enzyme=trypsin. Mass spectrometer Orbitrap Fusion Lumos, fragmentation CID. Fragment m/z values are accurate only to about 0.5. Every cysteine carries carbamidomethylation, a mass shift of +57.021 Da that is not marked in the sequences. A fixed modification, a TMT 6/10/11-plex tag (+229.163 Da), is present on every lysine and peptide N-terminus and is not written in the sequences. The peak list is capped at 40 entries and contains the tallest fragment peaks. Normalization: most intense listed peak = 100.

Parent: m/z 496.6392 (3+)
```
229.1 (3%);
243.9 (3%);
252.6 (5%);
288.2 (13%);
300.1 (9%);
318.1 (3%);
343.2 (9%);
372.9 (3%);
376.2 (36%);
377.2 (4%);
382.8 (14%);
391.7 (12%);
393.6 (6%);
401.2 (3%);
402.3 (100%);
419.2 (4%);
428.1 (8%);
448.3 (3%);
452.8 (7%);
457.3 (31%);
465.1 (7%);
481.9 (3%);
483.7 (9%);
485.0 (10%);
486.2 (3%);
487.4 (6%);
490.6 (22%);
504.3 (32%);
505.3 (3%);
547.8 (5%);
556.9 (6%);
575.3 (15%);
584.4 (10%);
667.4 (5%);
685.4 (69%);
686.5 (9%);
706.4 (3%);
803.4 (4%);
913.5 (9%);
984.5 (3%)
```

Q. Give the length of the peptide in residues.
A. Its length is 9 residues.

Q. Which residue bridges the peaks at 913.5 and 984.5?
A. Delta = 71.0; match: alanine (A) (residue mass 71.0).

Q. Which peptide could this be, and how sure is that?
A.
1) QILTPMAQK (confidence 99%)

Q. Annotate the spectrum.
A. {"y2(2+)": 252.6, "y3(2+)": 288.2, "b4(2+)": 343.2, "y1": 376.2, "y1 isotope": 377.2, "b5-H2O(2+)": 382.8, "b5(2+)": 391.7, "y5(2+)": 402.3, "b6-H2O(2+)": 448.3, "y6(2+)": 452.8, "b6(2+)": 457.3, "b7-H2O(2+)": 483.7, "y2-H2O": 486.2, "precursor-H2O(3+)": 490.6, "y2": 504.3, "y2 isotope": 505.3, "b8-H2O(2+)": 547.8, "y3": 575.3, "b3": 584.4, "b4-H2O": 667.4, "b4": 685.4, "b4 isotope": 686.5, "y4": 706.4, "y5": 803.4, "b6": 913.5, "b7": 984.5}

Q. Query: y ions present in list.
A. y1, y2, y3, y4, y5 and y6.

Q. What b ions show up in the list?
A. b3, b4, b5, b6 and b7.

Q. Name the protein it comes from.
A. Pumilio homolog 3 (PUM3, Q15397), residues 311 to 319.